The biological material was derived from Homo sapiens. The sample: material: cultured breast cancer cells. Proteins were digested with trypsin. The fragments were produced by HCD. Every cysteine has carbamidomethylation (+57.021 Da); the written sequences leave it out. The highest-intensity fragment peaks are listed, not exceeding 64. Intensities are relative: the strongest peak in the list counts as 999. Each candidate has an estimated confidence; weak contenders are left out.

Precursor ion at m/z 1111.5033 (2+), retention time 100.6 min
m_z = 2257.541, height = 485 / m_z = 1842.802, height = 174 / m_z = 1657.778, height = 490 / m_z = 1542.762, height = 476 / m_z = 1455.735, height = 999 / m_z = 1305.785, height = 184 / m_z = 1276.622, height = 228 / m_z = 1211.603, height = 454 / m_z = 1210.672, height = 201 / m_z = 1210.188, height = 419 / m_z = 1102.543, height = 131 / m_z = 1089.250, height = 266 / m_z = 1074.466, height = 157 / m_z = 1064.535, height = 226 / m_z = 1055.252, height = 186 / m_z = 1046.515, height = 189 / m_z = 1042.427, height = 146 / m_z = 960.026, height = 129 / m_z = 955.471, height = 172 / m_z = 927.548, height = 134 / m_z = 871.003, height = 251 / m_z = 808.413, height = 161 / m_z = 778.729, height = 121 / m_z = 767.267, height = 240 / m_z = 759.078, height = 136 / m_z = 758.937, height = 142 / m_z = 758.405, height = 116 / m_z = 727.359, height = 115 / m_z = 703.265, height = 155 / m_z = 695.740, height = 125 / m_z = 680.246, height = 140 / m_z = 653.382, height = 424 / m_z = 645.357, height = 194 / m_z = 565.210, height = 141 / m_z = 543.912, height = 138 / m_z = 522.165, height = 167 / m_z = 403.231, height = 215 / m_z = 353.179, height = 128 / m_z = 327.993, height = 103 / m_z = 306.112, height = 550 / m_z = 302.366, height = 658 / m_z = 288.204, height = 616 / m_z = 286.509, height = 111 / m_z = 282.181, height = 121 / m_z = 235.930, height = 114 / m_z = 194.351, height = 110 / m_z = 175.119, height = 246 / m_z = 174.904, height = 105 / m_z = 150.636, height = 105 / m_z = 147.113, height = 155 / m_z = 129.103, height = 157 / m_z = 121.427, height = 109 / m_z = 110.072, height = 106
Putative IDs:
1. SAM(ox)MQDSPFFQQYELDLR (prob. 90%)
PTMs: oxidation on M3
Formula: C97H144N24O32S2
Calculated monoisotopic mass: 2220.9820 Da
Protein: Ribosomal protein S6 kinase alpha-4 (RPS6KA4, O75676)
Position in protein: 396-413
Taxon: Homo sapiens
Peak identities: y1 = 175.119; y2 = 288.204; b3 = 306.112; y3 = 403.231; internal M(ox)MQD = 522.165; b5 = 565.210; y5 = 645.357; b6 = 680.246; b7 = 767.267; y6 = 808.413; y8-H2O = 1046.515; y8 = 1064.535; y9 = 1211.603; y11 = 1455.735; y12 = 1542.762; y13 = 1657.778